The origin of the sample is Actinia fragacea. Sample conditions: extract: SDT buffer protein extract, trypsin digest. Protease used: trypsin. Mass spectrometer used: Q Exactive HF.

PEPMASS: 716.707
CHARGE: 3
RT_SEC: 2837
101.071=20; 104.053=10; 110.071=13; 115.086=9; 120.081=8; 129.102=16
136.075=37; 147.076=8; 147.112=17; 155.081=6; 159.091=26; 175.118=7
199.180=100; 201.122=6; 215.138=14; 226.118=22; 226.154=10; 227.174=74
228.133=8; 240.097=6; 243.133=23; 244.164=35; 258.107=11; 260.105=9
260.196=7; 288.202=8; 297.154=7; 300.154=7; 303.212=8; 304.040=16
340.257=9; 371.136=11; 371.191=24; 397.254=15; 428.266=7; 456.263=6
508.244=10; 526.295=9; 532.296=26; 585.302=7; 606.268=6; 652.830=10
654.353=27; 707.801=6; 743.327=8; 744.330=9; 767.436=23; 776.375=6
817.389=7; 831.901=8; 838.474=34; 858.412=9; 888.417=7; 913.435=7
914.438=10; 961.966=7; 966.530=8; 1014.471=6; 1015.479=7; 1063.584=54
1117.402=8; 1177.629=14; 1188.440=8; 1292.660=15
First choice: IIIEQMQDNPQAIQEHLK
Est. probability: 99%
Other contenders: none in contention
Modifications: none | Molecular formula: C93H154N26O30S | Monoisotopic mass: 2147.1045 Da | Explained intensity: 63% | Cleavages seen: 14 of 17 | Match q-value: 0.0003 | From protein: Stress-induced-phosphoprotein 1 (LOC116296946, A0A6P8I070) | Protein positions: 515-532 | Measured neutral mass: 2147.099 Da | Stretches of unproven order: E4-Q5, M6-Q7
Peaks accounted for: 101.071 (Q immonium); 104.053 (M immonium); 110.071 (H immonium); 129.102 (y1-H2O); 147.112 (y1); 199.180 (a2); 215.138 (IE-CO internal); 226.118 (PQ internal); 227.174 (b2); 240.097 (EQ-H2O internal); 243.133 (IE internal); 258.107 (EQ internal); 260.105 (QM internal); 260.196 (y2); 297.154 (PQA internal); 340.257 (b3); 371.191 (IEQ internal); 397.254 (y3); 526.295 (y4); 532.296 (y9²⁺); 654.353 (y5); 767.436 (y6); 776.375 (y13²⁺); 831.901 (y14-NH3²⁺); 838.474 (y7); 966.530 (y8); 1063.584 (y9); 1177.629 (y10); 1292.660 (y11)